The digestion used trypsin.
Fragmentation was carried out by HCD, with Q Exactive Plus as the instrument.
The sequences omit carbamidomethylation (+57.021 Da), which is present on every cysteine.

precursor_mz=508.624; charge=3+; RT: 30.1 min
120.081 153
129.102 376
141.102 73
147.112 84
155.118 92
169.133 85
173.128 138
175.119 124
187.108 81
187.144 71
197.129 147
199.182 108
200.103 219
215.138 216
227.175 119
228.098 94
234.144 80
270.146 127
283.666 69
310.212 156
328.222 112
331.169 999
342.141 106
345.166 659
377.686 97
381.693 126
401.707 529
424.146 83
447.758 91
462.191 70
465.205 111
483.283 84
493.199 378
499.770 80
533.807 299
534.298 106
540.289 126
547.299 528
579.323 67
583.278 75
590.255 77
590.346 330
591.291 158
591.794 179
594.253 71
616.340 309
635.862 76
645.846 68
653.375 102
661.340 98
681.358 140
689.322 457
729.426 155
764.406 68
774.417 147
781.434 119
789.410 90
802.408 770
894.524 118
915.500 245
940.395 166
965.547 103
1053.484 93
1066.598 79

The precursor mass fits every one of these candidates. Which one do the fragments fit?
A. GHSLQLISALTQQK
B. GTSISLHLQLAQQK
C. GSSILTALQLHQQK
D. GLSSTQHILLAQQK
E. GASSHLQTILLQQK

Result: C, GSSILTALQLHQQK. b and y ions that find a matching peak: 1 for A, 3 for B, 11 for C, 2 for D and 1 for E.

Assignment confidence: very strong
Assigned peaks:
y1-H2O+: 129.10
y1+: 147.11
y7++: 447.76
y8++: 483.28
y9++: 533.81
y4+: 540.29
y10++: 590.35
b12-H2O++: 616.34
y5+: 653.38
y6-NH3+: 764.41
y6+: 781.43
y7+: 894.52
y8+: 965.55
y9+: 1066.60